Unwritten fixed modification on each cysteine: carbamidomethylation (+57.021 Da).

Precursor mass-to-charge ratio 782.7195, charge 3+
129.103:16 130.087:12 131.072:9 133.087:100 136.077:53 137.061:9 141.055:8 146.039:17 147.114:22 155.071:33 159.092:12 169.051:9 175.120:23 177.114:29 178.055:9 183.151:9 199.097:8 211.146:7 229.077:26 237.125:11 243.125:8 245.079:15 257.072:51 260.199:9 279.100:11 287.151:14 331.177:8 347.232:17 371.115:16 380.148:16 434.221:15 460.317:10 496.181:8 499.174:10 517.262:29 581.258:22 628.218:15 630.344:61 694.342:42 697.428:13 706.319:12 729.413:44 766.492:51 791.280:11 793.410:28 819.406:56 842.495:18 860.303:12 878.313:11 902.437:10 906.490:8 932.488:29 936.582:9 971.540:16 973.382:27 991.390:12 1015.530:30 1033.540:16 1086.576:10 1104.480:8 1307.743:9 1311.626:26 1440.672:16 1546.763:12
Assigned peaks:
ion	m/z
immonium Y	136.077
y1	175.120
a2	183.151
b2	211.146
internal-TYD	380.148
y3	434.221
internal-HNED	496.181
y4-CH4SO	517.262
y4	581.258
y5-CH4SO	630.344
y5	694.342
internal-PIHNED	706.319
y6-CH4SO	729.413
y6	793.410
b7	819.406
y7-CH4SO	842.495
y7	906.490
b8	932.488
y8-CH4SO	971.540
b9-H2O	1015.530
b9	1033.540
b11	1311.626
b12	1440.672
Plausible peptides:
- IPIHNEDITYDELVLM[Oxidation]MQR - strong
Precursor mass error: -1.2 ppm; Intensity explained: 45%; Backbone bonds with an ion: 11 of 18; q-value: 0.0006; From protein: Protein TFG (TFG, Q92734); Residues: 24-42; Taxon: Homo sapiens; Order taken from the database: I1-P2, I3-D7, Y10-D11, M17-Q18

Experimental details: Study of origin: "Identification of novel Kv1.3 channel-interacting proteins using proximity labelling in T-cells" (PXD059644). The sample comes from Homo sapiens. Proteolytic enzyme: trypsin. Acquisition instrument: Q Exactive. Note that fragments of known charge are reported as if singly charged.